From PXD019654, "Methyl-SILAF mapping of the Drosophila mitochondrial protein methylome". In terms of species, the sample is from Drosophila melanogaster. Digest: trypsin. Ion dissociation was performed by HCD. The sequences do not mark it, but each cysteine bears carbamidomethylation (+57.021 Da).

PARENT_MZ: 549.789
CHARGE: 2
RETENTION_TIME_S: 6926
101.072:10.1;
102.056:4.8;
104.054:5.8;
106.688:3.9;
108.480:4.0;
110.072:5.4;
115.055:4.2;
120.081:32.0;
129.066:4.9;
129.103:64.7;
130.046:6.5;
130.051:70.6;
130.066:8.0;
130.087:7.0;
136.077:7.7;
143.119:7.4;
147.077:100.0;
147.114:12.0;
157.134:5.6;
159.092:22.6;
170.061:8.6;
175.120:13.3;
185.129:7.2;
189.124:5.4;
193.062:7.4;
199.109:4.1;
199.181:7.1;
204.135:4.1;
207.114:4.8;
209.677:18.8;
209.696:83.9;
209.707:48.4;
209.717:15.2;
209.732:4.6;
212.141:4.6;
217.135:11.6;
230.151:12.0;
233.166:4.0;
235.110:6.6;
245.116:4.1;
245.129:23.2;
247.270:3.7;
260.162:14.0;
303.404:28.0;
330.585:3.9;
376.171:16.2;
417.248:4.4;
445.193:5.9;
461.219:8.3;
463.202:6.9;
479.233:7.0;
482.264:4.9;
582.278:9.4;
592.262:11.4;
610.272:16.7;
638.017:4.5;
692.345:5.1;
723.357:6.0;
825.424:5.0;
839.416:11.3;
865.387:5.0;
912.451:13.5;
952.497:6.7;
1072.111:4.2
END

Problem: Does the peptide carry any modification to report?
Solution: No reportable modification.

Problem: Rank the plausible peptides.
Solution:
1. TKPFMSFIQ (0.95)

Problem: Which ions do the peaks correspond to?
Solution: y1 +Q at 147.08, y2 +I at 260.16, b2 +TK at 230.15, b6 at 692.35, b7 +F at 839.42, b8 +I at 952.50, y1-H2O at 129.07, y1-NH3 at 130.05, b2-H2O at 212.14, PFM internal at 376.17, PFMS internal at 463.20, MSFI internal at 479.23, PFMSF internal at 610.27, PFMSFI internal at 723.36, imm Q at 101.07, imm M at 104.05, imm F at 120.08

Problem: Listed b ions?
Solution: b2, b6, b7 and b8.

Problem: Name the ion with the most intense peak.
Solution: mz=147.077; ion=y1; description=the last residue (Q), charge 1+

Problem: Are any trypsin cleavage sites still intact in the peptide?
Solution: Zero missed sites.

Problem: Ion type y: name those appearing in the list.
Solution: y1 and y2.